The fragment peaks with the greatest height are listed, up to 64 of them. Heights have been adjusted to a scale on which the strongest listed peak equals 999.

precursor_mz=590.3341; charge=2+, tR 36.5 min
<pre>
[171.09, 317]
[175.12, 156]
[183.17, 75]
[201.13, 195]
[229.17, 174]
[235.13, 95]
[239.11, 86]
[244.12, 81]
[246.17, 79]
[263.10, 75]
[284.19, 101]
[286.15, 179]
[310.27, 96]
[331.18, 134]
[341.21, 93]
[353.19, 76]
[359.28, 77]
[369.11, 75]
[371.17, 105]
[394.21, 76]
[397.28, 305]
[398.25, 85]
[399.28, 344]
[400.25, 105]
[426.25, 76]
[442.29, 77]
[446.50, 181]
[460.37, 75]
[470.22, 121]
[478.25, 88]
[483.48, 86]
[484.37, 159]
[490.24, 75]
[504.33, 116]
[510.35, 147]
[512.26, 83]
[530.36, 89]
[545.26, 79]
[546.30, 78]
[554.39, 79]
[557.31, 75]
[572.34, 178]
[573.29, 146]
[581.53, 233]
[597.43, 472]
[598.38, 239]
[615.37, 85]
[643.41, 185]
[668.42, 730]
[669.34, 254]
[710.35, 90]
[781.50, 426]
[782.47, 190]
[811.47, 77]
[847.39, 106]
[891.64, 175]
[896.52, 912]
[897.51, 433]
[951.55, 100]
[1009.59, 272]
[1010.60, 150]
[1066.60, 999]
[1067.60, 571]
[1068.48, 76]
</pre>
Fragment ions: 171.09 is b(2) | 284.19 is b(3) | 310.27 is y(2) | 397.28 is y(3) | 398.25 is y(3) isotope | 399.28 is b(4) | 400.25 is b(4) isotope | 484.37 is a(5) | 510.35 is y(4) | 512.26 is b(5) | 581.53 is prec-H2O++ | 597.43 is y(5) | 598.38 is y(5) isotope | 668.42 is y(6) | 669.34 is y(6) isotope | 781.50 is y(7) | 782.47 is y(7) isotope | 896.52 is y(8) | 897.51 is y(8) isotope | 1009.59 is y(9) | 1010.60 is y(9) isotope | 1066.60 is y(10) | 1067.60 is y(10) isotope
Peptide candidates: {"IGLDIASISYK": "99%"}
Precursor mass error: -0.9 ppm; Intensity explained: 64%; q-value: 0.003; Measured neutral mass: 1178.654 Da; Residues the ladder does not order: Y10-K11

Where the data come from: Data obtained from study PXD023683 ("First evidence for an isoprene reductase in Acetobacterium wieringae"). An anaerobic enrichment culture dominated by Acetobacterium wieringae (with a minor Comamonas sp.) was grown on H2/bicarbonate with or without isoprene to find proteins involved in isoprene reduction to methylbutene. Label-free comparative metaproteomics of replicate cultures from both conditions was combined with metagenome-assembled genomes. Sample details: organism: enrichment culture (Acetobacterium wieringae and Comamonas sp.); material: cells; medium: H2/bicarbonate minimal medium; treatment: no isoprene; time: 10 days. The proteins were cleaved with trypsin. Spectra from Orbitrap Fusion Lumos, fragmentation method HCD. The fragment scans are low resolution (about ±0.5 m/z).